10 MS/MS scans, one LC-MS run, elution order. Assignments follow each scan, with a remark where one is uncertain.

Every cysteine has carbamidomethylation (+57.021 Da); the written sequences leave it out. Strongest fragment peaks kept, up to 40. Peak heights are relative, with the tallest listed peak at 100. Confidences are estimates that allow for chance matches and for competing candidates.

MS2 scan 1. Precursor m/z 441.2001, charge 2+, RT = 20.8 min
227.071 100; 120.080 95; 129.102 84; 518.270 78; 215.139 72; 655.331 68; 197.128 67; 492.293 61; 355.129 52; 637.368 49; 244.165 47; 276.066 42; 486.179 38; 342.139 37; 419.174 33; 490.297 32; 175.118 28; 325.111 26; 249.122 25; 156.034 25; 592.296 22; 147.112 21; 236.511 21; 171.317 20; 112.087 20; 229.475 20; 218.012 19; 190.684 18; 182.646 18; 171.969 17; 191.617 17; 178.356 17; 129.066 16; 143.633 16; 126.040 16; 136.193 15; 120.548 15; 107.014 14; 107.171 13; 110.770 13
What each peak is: nothing assigned
Suggested sequence: unknown

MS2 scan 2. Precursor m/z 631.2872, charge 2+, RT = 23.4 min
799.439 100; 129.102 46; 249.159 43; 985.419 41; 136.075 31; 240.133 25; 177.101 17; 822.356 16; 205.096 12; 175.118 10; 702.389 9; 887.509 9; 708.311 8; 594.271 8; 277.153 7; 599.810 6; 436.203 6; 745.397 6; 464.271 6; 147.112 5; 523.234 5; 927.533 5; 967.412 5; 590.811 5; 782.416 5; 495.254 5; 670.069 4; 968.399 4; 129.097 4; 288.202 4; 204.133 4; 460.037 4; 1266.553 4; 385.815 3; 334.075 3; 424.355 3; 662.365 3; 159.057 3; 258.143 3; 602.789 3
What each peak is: 129.102: y1-18; 136.075: imm. Y; 147.112: y1; 249.159: a2; 277.153: b2; 436.203: y4; 523.234: y5; 594.271: y6; 708.311: y7; 822.356: y8; 967.412: y9-18; 968.399: y9-17; 985.419: y9
Suggested sequence: YIYNNASSSDK
Match confidence: 99%
Calculated monoisotopic mass: 1260.5622 Da
Backbone bonds with an ion: 7 of 10
Stretches of unproven order: Y1-I2, S8-D10

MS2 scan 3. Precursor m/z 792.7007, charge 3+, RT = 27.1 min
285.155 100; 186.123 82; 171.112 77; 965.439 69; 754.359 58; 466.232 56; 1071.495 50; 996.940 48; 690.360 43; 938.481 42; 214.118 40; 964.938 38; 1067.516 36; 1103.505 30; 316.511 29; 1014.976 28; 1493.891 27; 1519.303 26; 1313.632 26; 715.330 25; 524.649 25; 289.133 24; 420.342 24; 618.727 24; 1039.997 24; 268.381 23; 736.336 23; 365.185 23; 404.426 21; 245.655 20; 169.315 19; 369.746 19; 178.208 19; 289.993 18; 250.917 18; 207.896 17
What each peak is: 171.112: b2; 285.155: b3; 365.185: y3; 466.232: y4; 690.360: y6-64; 754.359: y6; 938.481: y8; 964.938: y16-64^2; 965.439: y16-64^2 M+1; 996.940: y16^2; 1067.516: y9; 1071.495: y18-64^2; 1103.505: y18^2
Suggested sequence: AVNVDNEKEM[Oxidation]YEAICKTM[Oxidation]AK
Match confidence: 90%
Calculated monoisotopic mass: 2375.0807 Da
Backbone bonds with an ion: 8 of 19
Stretches of unproven order: A1-V2, D5-Y11, A13-I14, C15-K16, M18-K20

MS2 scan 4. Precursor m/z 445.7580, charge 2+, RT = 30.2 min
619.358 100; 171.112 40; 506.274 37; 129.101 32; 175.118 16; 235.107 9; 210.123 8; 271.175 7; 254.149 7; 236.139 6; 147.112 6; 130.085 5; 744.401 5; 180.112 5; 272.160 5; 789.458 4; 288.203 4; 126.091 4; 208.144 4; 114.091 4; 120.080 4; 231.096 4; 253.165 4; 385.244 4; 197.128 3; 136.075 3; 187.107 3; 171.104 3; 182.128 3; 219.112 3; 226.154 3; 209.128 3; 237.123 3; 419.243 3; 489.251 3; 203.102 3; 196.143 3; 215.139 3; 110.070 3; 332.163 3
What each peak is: nothing assigned
Suggested sequence: unidentified

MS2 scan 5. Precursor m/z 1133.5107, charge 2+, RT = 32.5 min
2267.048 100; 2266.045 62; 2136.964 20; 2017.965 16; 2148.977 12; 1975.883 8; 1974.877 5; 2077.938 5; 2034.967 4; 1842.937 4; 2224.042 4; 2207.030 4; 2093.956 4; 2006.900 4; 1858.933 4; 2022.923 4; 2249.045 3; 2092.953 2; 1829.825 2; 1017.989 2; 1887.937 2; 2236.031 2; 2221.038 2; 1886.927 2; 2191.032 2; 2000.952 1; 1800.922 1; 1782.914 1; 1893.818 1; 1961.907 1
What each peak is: nothing assigned
Suggested sequence: unidentified

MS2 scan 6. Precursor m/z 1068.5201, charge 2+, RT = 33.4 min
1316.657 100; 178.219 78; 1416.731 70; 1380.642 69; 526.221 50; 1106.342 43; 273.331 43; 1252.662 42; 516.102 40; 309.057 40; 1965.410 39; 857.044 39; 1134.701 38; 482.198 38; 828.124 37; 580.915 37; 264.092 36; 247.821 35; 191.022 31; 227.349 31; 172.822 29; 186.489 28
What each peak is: nothing assigned
Suggested sequence: unknown

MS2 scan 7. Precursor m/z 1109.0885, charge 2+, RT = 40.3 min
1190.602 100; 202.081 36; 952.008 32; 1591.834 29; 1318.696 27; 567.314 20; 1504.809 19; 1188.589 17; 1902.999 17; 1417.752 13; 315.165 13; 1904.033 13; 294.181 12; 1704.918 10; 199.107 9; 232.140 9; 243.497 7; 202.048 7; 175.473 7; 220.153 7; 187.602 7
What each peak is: nothing assigned
Suggested sequence: no reliable match

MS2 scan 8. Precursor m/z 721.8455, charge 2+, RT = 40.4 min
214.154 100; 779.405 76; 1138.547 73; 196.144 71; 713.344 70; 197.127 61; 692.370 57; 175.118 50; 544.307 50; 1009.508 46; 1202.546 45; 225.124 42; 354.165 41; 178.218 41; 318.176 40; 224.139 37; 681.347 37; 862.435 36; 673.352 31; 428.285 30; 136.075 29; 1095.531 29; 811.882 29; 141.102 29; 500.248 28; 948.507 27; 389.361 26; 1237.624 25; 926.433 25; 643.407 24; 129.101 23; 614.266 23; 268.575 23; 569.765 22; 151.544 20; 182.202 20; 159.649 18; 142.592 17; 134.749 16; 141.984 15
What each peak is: nothing assigned
Suggested sequence: unidentified

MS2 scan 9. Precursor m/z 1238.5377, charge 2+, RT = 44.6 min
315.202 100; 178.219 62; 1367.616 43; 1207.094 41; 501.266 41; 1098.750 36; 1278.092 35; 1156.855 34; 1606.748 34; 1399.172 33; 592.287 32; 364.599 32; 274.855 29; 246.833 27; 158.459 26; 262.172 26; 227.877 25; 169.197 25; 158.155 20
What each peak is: 315.202: y3; 501.266: y5; 1367.616: y13
Suggested sequence: GNFNM[Oxidation]SSNQLAVDDFMTSGEPAK
Match confidence: 55%

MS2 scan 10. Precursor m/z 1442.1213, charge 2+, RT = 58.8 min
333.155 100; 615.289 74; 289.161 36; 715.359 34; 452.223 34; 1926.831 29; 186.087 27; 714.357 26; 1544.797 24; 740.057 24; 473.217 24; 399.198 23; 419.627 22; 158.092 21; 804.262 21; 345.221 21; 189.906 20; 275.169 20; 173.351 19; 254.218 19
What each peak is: 158.092: a2; 186.087: b2; 289.161: y2; 333.155: b3; 399.198: int GNNI; 452.223: y3; 615.289: y4; 714.357: y5
Suggested sequence: NAFVGNNIM[Oxidation]YSFTTEM[Oxidation]GMEVYYNR
Match confidence: 50%
Other possibilities: NAFVGNNIMYSFTTEM[Oxidation]GM[Oxidation]EVYYNR [20%]; NAFVGNNIM[Oxidation]YSFTTEMGM[Oxidation]EVYYNR [20%]

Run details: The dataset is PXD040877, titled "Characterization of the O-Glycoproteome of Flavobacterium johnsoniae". Origin (species): Flavobacterium johnsoniae UW101. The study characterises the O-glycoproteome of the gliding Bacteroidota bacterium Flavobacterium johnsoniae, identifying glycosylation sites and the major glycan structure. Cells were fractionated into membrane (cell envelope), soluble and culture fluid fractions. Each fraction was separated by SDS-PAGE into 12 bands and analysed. Protein cleavage by trypsin. MS used: Orbitrap Fusion Lumos.